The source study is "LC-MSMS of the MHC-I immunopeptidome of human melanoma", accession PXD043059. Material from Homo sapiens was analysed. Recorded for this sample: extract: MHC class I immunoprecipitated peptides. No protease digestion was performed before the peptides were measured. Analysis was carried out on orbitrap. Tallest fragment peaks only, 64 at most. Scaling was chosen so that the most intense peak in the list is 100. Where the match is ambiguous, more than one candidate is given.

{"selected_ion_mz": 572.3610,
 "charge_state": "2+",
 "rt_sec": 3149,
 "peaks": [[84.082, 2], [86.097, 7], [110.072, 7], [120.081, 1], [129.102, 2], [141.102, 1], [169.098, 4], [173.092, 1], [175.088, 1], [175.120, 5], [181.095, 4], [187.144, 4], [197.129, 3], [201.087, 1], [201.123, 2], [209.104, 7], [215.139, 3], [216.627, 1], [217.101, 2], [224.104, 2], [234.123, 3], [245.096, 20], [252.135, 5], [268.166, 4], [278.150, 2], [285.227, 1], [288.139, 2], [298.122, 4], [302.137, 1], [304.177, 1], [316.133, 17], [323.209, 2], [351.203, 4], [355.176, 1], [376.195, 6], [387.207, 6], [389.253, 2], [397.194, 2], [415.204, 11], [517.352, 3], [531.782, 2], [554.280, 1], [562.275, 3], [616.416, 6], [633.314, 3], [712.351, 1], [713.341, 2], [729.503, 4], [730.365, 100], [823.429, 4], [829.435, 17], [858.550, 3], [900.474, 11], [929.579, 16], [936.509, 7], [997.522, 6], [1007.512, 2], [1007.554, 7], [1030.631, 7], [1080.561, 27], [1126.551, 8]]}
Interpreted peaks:
* 84.082 = imm. K-NH3
* 86.097 = imm. L/I
* 175.120 = y1
* 187.144 = a2
* 197.129 = b2-H2O
* 215.139 = b2
* 268.166 = b3-H2O
* 389.253 = y3
* 517.352 = y4
* 616.416 = y5
* 729.503 = y6
* 858.550 = y7
* 929.579 = y8
* 1030.631 = y9
Best match: LTAEIVKTIR
Est. probability: 99%
Mods: none
Chemical formula: C51H94N14O15
Calculated monoisotopic mass: 1142.7023 Da
Error: +4.5 ppm
Share of listed intensity explained: 17%
Bonds covered: 8 of 9
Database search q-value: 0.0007
From protein: Lon protease homolog, mitochondrial (LONP1, P36776)
Species: Homo sapiens
Order not shown by the fragments: T8-I9